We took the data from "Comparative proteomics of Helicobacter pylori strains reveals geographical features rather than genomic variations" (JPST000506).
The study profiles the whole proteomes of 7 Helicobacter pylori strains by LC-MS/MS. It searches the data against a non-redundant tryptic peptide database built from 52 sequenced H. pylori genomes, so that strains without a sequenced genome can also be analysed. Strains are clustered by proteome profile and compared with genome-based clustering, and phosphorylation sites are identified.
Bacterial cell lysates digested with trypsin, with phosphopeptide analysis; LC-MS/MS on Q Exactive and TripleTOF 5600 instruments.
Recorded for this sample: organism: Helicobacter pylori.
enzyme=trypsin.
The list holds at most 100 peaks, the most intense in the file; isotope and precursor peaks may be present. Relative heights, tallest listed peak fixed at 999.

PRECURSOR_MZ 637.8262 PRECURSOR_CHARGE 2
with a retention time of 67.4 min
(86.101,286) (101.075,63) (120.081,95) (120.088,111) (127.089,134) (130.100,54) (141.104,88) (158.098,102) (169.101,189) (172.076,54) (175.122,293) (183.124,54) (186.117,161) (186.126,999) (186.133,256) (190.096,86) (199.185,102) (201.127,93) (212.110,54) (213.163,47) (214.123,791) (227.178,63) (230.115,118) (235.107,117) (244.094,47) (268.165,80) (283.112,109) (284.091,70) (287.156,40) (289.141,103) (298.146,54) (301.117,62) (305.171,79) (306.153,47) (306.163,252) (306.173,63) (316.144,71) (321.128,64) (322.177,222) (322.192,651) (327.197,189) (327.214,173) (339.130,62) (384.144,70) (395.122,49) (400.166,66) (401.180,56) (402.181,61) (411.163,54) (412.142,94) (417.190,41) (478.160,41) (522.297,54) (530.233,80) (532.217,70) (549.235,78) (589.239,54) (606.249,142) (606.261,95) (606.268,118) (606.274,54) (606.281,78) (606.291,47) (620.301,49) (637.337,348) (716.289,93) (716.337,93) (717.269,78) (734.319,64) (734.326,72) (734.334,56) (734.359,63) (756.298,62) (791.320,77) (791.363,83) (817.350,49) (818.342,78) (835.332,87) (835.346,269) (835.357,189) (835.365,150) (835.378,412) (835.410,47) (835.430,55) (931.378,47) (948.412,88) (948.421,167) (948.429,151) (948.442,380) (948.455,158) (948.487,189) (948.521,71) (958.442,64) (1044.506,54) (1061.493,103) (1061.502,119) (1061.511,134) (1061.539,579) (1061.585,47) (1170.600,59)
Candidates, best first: {"NVIITQGNEMR": "99%"}
Modified residues: none
Formula: C52H91N17O18S
Calculated mass: 1273.6449 Da
Intensity explained: 34%
Annotation:
175.122  y1
186.126  a2
214.123  b2
301.117  int GNE
306.163  y2
327.197  b3
401.180  int TQGN
417.190  y3-H2O
532.217  y4-NH3
549.235  y4
589.239  y5-NH3
606.268  y5
734.326  y6
817.350  y7-H2O
818.342  y7-NH3
835.378  y7
948.455  y8
1044.506  y9-NH3
1061.539  y9